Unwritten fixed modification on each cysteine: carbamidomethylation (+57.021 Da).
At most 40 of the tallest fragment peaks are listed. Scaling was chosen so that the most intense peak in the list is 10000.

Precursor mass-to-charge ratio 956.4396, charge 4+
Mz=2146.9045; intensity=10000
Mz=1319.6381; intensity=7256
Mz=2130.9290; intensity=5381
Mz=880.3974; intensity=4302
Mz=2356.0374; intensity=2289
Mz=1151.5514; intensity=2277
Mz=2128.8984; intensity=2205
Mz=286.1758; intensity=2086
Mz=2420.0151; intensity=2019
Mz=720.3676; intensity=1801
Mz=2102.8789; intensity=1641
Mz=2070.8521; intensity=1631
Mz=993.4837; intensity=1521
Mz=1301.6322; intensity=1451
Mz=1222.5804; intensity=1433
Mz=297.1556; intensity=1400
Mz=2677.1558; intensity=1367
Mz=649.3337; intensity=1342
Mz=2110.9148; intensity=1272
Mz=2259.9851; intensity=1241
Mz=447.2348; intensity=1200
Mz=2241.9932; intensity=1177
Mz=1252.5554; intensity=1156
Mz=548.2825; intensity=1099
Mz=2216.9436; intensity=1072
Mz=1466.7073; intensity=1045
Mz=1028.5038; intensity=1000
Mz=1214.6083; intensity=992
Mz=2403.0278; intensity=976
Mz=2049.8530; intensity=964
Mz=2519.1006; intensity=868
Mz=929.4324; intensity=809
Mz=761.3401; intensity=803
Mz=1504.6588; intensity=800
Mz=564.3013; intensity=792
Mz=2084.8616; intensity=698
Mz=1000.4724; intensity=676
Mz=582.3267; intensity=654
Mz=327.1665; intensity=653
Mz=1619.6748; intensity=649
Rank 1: no reliable match
Measured neutral mass: 3821.729 Da

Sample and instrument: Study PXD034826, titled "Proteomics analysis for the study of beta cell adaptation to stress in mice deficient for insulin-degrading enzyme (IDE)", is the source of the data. Organism(s): Mus musculus. Recorded for this sample: strain: NOD; material: pancreatic islets. The sample was digested using trypsin. Data acquired on timsTOF. Note that fragments of known charge are reported as if singly charged.